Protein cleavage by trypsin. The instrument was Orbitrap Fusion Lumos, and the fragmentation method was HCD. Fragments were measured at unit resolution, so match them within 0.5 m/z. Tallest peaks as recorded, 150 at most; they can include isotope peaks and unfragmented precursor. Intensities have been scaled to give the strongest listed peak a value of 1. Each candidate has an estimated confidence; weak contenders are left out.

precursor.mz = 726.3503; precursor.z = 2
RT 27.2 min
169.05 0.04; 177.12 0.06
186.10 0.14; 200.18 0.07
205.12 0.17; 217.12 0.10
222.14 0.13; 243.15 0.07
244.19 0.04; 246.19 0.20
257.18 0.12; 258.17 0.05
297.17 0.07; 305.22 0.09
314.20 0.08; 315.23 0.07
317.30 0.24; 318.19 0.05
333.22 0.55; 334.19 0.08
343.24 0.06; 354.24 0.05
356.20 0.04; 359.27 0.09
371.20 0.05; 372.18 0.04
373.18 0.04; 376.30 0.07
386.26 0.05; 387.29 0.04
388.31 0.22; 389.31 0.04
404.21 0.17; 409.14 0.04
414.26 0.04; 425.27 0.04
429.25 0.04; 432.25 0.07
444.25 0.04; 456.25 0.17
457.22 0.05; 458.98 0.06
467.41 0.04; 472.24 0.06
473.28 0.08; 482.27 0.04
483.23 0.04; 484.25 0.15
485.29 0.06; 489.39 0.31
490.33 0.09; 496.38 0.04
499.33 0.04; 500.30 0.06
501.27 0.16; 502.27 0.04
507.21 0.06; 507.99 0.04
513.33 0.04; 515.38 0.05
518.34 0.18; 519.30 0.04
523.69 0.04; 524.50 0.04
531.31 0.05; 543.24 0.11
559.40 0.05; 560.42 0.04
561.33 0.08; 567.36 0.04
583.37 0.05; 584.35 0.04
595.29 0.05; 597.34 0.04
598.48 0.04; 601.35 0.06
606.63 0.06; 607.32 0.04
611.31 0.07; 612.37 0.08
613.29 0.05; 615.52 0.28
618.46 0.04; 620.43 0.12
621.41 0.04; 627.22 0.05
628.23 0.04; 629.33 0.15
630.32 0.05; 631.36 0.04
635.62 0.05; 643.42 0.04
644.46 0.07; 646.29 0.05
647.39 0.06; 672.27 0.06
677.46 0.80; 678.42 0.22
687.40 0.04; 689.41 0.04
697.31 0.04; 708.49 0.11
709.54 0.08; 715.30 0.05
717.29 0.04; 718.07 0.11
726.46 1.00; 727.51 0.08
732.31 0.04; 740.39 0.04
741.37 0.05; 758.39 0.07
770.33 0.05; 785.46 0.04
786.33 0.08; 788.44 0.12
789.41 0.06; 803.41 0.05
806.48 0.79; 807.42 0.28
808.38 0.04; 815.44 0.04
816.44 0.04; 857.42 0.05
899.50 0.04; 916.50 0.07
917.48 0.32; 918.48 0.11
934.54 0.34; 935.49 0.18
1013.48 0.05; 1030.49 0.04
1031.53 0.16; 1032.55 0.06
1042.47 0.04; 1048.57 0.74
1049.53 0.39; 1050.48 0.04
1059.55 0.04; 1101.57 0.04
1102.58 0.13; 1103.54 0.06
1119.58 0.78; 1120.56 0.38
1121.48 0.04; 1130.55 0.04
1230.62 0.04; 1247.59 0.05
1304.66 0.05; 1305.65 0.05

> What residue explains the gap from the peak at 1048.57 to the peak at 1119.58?
It works out to 71.01, which fits alanine (A) (residue mass 71.04).

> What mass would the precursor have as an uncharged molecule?
It comes to 1450.686 Da, via (m/z − 1.00728) × 2.

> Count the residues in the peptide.
Its length is 14 residues.

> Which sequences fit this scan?
1) FGQANQEGMTAAVK - high, 99%

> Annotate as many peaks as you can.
[(677.46, "y7"), (806.48, "y8"), (1119.58, "y11"), (1048.57, "y10"), (333.22, "b3"), (1049.53, "y10 isotope"), (1120.56, "y11 isotope"), (934.54, "y9"), (917.48, "y9-NH3"), (489.39, "y5"), (807.42, "y8 isotope"), (615.52, "y12-H2O^2"), (317.30, "y3"), (678.42, "y7 isotope"), (388.31, "y4"), (246.19, "y2"), (935.49, "y9 isotope"), (518.34, "b5"), (205.12, "b2"), (404.21, "b4"), (501.27, "b5-NH3"), (1031.53, "y10-NH3"), (629.33, "b6-NH3"), (1102.58, "y11-NH3"), (620.43, "y6"), (788.44, "y8-H2O"), (918.48, "y9-NH3 isotope"), (305.22, "a3"), (758.39, "b7-NH3"), (916.50, "y9-H2O"), (376.30, "a4"), (1032.55, "y10-NH3 isotope"), (1103.54, "y11-NH3 isotope"), (500.30, "b5-H2O"), (177.12, "a2"), (646.29, "b6"), (1304.66, "y13"), (630.32, "b6-NH3 isotope"), (1247.59, "y12"), (386.26, "b4-H2O"), (389.31, "y4 isotope"), (618.46, "a6"), (519.30, "b5 isotope"), (1101.57, "y11-H2O"), (1230.62, "y12-NH3"), (621.41, "y6 isotope"), (502.27, "b5-NH3 isotope"), (815.44, "b8-NH3")]

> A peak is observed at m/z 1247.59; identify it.
m/z 1247.59: y12, the last 12 residues (QANQEGMTAAVK), charge 1+.

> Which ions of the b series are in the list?
b2, b3, b4, b5 and b6.

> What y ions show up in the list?
y2, y3, y4, y5, y6, y7, y8, y9, y10, y11, y12 and y13.